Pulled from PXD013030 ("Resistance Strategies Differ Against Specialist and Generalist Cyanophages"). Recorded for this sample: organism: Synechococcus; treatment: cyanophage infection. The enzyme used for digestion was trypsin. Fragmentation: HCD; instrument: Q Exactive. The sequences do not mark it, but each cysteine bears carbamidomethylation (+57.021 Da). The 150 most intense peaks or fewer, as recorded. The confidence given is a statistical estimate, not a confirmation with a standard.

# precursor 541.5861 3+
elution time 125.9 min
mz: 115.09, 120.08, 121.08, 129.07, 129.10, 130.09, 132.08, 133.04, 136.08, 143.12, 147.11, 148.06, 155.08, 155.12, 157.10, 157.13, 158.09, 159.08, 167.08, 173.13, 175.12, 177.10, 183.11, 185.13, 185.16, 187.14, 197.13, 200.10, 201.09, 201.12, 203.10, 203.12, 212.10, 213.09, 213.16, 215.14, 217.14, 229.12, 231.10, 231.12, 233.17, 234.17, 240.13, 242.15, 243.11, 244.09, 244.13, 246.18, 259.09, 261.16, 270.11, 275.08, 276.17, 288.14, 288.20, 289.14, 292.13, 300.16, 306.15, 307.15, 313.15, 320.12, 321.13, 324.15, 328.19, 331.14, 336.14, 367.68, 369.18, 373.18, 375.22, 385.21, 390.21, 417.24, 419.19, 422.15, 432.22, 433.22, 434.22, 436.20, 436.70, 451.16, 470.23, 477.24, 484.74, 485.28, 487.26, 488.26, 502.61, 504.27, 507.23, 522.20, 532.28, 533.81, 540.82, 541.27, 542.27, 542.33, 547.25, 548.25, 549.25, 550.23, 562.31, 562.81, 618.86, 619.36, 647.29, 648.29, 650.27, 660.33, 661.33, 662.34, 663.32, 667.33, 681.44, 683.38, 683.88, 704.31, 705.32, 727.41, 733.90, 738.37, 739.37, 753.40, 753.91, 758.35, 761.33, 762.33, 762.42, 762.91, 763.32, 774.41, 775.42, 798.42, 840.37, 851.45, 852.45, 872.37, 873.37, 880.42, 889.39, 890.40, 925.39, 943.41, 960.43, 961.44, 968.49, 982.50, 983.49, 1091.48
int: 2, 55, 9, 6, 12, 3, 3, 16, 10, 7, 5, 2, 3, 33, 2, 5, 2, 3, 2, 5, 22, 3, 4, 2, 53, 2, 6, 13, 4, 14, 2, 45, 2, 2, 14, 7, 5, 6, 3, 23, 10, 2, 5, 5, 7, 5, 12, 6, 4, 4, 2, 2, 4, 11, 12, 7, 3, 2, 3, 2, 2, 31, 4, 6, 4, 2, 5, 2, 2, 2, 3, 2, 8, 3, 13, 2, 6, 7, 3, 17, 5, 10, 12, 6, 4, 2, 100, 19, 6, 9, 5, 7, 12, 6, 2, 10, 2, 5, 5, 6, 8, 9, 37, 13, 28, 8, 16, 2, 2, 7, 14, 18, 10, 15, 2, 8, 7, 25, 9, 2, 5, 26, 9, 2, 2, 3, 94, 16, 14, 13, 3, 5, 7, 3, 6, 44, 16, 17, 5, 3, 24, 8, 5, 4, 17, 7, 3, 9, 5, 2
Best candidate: unassigned
Measured neutral mass: 1621.736 Da